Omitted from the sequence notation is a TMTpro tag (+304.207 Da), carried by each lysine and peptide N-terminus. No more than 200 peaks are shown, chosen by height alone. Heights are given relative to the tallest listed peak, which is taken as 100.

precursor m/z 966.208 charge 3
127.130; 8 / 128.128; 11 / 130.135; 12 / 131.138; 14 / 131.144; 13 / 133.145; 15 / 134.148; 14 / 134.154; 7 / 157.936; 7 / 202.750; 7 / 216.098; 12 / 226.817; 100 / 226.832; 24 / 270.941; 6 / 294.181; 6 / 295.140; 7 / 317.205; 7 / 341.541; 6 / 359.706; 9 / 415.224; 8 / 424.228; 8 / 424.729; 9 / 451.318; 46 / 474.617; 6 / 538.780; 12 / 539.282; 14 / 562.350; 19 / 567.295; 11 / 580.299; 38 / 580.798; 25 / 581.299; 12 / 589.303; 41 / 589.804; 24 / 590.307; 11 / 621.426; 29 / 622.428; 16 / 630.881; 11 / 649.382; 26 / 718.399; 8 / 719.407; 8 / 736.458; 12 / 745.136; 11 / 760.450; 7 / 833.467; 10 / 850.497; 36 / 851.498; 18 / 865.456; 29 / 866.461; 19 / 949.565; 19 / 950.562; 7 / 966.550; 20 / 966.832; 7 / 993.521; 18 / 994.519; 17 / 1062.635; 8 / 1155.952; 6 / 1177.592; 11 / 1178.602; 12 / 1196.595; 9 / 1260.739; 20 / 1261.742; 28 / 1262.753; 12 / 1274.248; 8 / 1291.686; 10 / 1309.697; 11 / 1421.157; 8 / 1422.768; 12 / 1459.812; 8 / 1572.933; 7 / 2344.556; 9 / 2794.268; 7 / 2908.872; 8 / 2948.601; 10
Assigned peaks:
  127.13 reporter ion
  128.13 reporter ion
  130.14 reporter ion
  131.14 reporter ion
  131.14 reporter ion
  133.15 reporter ion
  134.15 reporter ion
  134.15 reporter ion
  451.32 y1
  562.35 b3
  621.43 y3
  622.43 y3 isotope
  630.88 y9^2+
  649.38 b4
  718.40 b5-H2O
  736.46 y4
  833.47 y5-NH3
  850.50 y5
  851.50 y5 isotope
  865.46 b6
  866.46 b6 isotope
  949.57 y6
  950.56 y6 isotope
  993.52 b7
  994.52 b7 isotope
  1062.64 y7
  1177.59 b9-H2O
  1178.60 b9-NH3
  1260.74 y9
  1261.74 y9 isotope
  1262.75 y9 2nd isotope
  1291.69 b10-NH3
Top candidate: GTVSSEQTTILNTPTLVNDGIK
Reliability: 0.99
Alternative assignments: none in contention
Modified residues: only the fixed ones | Formula: C113[13C]14H216N28[15N]4O43 | Matched intensity: 49% | Backbone bonds with an ion: 11 of 21 | Protein match: CUB domain-containing protein (Bd1137, Q6MNU6) | Residues: 1186-1207 | Observed mass: 2895.602 Da | Order taken from the database: G1-V3, S5-E6, T8-T13, P14-T15, G20-I21

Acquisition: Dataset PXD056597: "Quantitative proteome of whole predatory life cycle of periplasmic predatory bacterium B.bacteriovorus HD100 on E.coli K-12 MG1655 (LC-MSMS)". In terms of species, the sample is from Bdellovibrio bacteriovorus HD100. The sample: strain: HD100 and K-12 MG1655; material: cell pellet; genotype: wild type; medium: Ca/HEPES buffer. The sample was digested using trypsin. Spectra were acquired on Orbitrap Fusion Lumos.